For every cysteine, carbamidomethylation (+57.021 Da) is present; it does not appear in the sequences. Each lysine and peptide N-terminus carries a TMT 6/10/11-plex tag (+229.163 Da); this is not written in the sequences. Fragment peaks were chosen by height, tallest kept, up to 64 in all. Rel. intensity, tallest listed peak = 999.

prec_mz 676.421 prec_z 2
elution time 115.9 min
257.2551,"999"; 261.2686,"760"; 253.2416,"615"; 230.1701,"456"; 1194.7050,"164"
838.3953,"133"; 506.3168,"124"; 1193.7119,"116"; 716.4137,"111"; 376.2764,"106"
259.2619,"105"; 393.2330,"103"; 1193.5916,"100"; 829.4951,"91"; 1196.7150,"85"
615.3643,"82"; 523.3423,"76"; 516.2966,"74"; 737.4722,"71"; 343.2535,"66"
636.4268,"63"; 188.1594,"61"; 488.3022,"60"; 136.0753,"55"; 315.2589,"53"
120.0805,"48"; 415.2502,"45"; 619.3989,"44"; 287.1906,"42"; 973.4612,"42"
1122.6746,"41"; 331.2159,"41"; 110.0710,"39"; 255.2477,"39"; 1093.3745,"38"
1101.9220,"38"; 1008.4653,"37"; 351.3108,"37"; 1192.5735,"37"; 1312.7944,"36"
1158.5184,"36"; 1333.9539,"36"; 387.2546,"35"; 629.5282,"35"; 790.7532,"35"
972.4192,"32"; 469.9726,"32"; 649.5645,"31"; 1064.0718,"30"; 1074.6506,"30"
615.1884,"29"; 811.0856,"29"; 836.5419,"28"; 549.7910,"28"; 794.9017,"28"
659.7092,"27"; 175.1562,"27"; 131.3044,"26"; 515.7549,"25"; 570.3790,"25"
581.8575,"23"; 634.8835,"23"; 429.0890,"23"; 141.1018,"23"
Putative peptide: GQTVTLFK
Chance of being right: 99%
Other possibilities: none
Mods: only the fixed ones
Chemical formula: C57[13C]8H108N12[15N]2O16
Monoisotopic mass: 1350.8277 Da
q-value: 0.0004
Source protein: GRIP and coiled-coil domain-containing protein 2 (MGAL_10B069460, A0A8B6BK67)
Protein positions: 1143-1150
Species: Mytilus galloprovincialis
Precursor neutral mass: 1350.827 Da
Residues the ladder does not order: none
Assignments: F immonium = 120.0805; cleaved tag = 230.1701; b(1) = 287.1906; y(1) = 376.2764; a(2) = 387.2546; b(2) = 415.2502; a(3) = 488.3022; y(2)-NH3 = 506.3168; b(3) = 516.2966; y(2) = 523.3423; b(4) = 615.3643; y(3)-NH3 = 619.3989; y(3) = 636.4268; b(5) = 716.4137; y(4) = 737.4722; b(6) = 829.4951; y(5) = 836.5419

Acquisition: The sample under study is from Mytilus galloprovincialis. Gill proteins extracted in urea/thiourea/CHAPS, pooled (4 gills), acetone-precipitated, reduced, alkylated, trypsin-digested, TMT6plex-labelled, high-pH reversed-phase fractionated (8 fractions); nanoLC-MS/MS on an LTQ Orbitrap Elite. Experimental condition: run type: fraction series; material: gills; mixed conditions: control, solvent control (acetone) and TDCPP 10 µg/L at 7 and 28 days; extract: high pH reversed-phase peptide fraction; fraction: fraction 7. Cleavage enzyme: trypsin. MS instrument: LTQ Orbitrap Elite.